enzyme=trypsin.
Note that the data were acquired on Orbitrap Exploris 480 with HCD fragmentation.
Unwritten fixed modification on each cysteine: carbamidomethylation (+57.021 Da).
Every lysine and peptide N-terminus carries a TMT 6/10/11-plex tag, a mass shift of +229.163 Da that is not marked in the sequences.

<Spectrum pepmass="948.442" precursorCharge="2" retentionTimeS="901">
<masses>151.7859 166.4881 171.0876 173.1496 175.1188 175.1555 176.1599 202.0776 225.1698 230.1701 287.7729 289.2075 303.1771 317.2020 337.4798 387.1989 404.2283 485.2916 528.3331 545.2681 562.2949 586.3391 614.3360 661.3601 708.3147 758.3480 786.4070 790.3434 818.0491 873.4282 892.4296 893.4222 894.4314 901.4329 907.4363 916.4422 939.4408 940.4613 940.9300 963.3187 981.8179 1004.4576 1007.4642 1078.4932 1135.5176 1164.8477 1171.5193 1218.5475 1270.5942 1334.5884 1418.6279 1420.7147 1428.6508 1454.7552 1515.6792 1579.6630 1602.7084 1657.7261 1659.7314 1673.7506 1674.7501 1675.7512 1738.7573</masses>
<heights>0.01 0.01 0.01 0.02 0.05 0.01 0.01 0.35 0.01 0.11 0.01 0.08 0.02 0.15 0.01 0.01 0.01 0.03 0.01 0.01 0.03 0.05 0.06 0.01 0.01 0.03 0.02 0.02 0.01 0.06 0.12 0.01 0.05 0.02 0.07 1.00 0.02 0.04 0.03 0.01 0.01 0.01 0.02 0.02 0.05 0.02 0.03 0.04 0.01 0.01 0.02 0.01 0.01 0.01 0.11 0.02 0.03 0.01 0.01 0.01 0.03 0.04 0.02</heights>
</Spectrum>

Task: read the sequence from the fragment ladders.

Since the precursor at m/z 948.442 has charge 2+, its neutral mass is 1894.869 Da.

Reading from the C-terminal end, the y series starts at water plus a proton (19.018):
y1 175.1188: +156.1010 = R
y2 303.1771: +128.0583 = Q
y3 404.2283: +101.0512 = T
y5 562.2949: +158.0666 = possibly A + S, or G + T
y6 661.3601: +99.0652 = V
y8 892.4296: +231.0695 = possibly A + C(+57.02)
y9 1007.4642: +115.0346 = D
y10 1078.4932: +71.0290 = A
y11 1135.5176: +57.0244 = G
MH+ - last y ion: 760.36 = an unresolved gap

b series, read from the N-terminus, beginning at a proton (1.007):
b1 317.2020: +316.1947 = S with the terminal +229.16
b3 485.2916: +168.0896 = possibly A + P
b4 614.3360: +129.0444 = E
b? 1004.4576: +390.1216 = an unresolved gap
b? 1334.5884: +330.1308 = an unresolved gap

Joining the ladders at b 614.3360 and y 1135.5176: 147.03 = M(+15.99)

Putting the steps together: S[168.0896 Da]EM[Oxidation]GAD[231.0695 Da]V[158.0666 Da]TQR. This is not a full sequence.

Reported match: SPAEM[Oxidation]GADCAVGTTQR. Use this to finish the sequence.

PA accounts for the 168.0896 gap (calc. 168.090).
C[Carbamidomethyl]A accounts for the 231.0695 gap (calc. 231.068).
GT accounts for the 158.0666 gap (calc. 158.069).
Calculated mass 1894.872 Da; observed 1894.869 Da.

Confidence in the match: firm
Explained peaks: 175.1188 -> y1 | 230.1701 -> cleaved tag | 289.2075 -> a1 | 303.1771 -> y2 | 317.2020 -> b1 | 387.1989 -> y3-17 | 404.2283 -> y3 | 485.2916 -> b3 | 545.2681 -> y5-17 | 562.2949 -> y5 | 586.3391 -> a4 | 614.3360 -> b4 | 661.3601 -> y6 | 758.3480 -> y15-64^2 | 790.3434 -> y15^2 | 892.4296 -> y8 | 916.4422 -> parent-64^2 | 939.4408 -> parent-18^2 | 940.4613 -> b8-64 | 1004.4576 -> b8 | 1007.4642 -> y9 | 1078.4932 -> y10 | 1135.5176 -> y11 | 1171.5193 -> b10-64 | 1218.5475 -> y12-64 | 1270.5942 -> b11-64 | 1334.5884 -> b11 | 1418.6279 -> y14-64 | 1515.6792 -> y15-64